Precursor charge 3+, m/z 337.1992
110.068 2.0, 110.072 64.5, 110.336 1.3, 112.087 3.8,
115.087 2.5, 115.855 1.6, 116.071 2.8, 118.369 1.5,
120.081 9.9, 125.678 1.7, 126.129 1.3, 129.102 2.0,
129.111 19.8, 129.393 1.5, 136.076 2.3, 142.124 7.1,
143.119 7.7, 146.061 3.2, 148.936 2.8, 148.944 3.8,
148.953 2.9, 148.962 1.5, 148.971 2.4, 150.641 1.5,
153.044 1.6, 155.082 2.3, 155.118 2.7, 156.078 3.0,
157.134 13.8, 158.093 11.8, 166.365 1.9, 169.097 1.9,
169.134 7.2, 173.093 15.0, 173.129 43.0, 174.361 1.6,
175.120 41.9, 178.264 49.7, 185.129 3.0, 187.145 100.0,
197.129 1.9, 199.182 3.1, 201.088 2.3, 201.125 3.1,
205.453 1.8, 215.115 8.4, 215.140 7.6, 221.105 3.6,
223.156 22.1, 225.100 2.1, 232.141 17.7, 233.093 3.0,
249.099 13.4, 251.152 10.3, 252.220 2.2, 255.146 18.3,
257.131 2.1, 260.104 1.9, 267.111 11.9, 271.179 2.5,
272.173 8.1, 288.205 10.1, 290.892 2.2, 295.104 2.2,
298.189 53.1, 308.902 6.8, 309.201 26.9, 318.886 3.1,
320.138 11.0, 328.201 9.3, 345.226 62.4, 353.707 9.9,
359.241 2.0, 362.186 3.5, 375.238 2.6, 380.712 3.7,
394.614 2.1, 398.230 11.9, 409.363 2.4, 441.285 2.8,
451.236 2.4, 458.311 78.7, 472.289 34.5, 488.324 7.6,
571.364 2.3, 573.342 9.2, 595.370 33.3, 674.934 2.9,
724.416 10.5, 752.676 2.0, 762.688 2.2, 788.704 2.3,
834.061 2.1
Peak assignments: y1 (175.120), y2 (232.141), y3 (345.226), y4 (458.311), y5 (595.370), y5²⁺ (298.189), y6 (724.416), y7²⁺ (398.230), b2 (215.140), y1-NH3 (158.093), y2-NH3 (215.115), y3-NH3 (328.201), y4-NH3 (441.285), y6-H2O²⁺ (353.707), b2-H2O (197.129), a2 (187.145), int. LA-CO (157.134), int. AE-CO (173.093), int. LA (185.129), int. AE (201.088), int. HI-CO (223.156), int. EH-H2O (249.099), int. HI (251.152), int. EH (267.111), imm H (110.072), imm R-NH3 (112.087)
Peptide: TLAEHILGR
Reliability: 99%
Could also be: none found
Mods: none
Formula: C44H76N14O13
Precursor mass error: +4.1 ppm
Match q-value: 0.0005
Source protein: Probable oxidoreductase protein (RHE_CH04054, Q2K2Y8)
Residues: 379-387
Measured neutral mass: 1008.576 Da
Residues whose order the peaks leave open: T1-L2

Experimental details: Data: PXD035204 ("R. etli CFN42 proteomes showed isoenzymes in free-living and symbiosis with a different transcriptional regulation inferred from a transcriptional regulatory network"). In terms of species, the sample is from Rhizobium etli CFN 42. The sample: strain: CFN42; material: bacteroids from root nodules; setting: symbiosis with Phaseolus vulgaris; time: 18 days post-inoculation. Proteins were cut into peptides with trypsin. Acquisition: HCD on LTQ.